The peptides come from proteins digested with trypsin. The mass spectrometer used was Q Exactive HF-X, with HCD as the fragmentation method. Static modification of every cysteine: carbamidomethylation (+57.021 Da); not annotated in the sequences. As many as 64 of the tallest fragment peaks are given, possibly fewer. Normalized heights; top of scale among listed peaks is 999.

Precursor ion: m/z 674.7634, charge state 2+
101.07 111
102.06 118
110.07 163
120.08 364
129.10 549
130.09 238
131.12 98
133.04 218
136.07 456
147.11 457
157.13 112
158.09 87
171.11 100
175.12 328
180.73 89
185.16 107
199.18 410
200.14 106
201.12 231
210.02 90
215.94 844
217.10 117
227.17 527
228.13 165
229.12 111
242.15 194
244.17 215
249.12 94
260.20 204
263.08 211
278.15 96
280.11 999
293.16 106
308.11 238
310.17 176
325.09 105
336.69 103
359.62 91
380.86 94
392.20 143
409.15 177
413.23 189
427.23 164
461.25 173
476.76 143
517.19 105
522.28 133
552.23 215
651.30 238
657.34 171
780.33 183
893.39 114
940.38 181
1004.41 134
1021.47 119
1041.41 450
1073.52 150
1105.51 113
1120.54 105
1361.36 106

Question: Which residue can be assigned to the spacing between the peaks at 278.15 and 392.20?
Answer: The gap equals 114.05 and corresponds to asparagine (N), which has a residue mass of 114.04.

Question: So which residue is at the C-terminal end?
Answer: Lysine, written K.

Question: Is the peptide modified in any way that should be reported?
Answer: None.

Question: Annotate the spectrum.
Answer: 147.11: y1, 278.15: y2, 392.20: y3, 552.23: y4, 651.30: y5, 780.33: y6, 940.38: y7, 1041.41: y8, 308.11: b2, 409.15: b3, 129.10: y1-18, 130.09: y1-17, 133.04: a1, 280.11: a2, 102.06: immonium E, 120.08: immonium F

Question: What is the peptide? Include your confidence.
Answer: CFTCEVCNMK [very strong, 99%]